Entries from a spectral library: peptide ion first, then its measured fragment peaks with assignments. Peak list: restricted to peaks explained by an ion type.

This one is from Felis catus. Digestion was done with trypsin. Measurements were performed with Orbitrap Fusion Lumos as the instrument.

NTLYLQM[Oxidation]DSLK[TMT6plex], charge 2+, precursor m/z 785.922
136.08	35	imm. Y
188.10	27	a2
198.09	37	b2-H2O
216.10	72	b2
230.17	75	whole tag
249.16	21	int(LY-CO)
277.15	23	int(LY)
301.19	27	a3
311.17	49	b3-H2O
312.15	15	b3-NH3
329.18	78	b3
376.27	100	y1
378.20	12	int(TLY)
474.24	14	b4-H2O
489.36	28	y2
492.24	21	b4
576.39	96	y3
691.42	54	y4
774.45	74	y5-CH4SO
838.45	39	y5
902.51	70	y6-CH4SO
949.49	16	y6-NH3
966.51	25	y6
1015.59	73	y7-CH4SO
1079.59	27	y7
1178.66	55	y8-CH4SO
ID confidence: confident

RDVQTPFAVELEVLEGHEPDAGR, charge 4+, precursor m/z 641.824
110.07	26	imm. H
120.08	52	imm. F
175.12	28	y1
215.14	44	int(EL-CO)
229.12	36	int(VE)
243.13	37	int(EL)
303.18	82	y3
499.26	47	b4
515.25	66	y5
572.31	32	a5
582.30	43	b5-H2O
590.29	32	y11++
600.31	100	b5
644.30	41	y6
803.39	41	y22+++
838.38	86	y8
844.43	52	b7
887.47	38	a8
915.46	92	b8
967.42	61	y9
1080.50	67	y10
ID confidence: confident

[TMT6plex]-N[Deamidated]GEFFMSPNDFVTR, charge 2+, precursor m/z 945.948
120.08	12	imm. F
175.12	19	y1
230.17	43	whole tag
259.14	7	y2-NH3
327.13	15	int(PND)
345.20	100	b1
414.16	7	int(SPND)
503.27	5	a3
522.30	49	y4
531.26	13	b3
573.26	5	int(PNDFV)
650.33	7	a4
678.33	11	b4
797.40	5	a5
825.39	16	b5
848.42	7	y7
935.45	7	y8
937.44	13	precursor-NH3++
956.43	15	b6
1043.46	14	b7
1044.47	17	b7 isotope
1066.49	5	y9
1546.68	13	y13
ID confidence: confident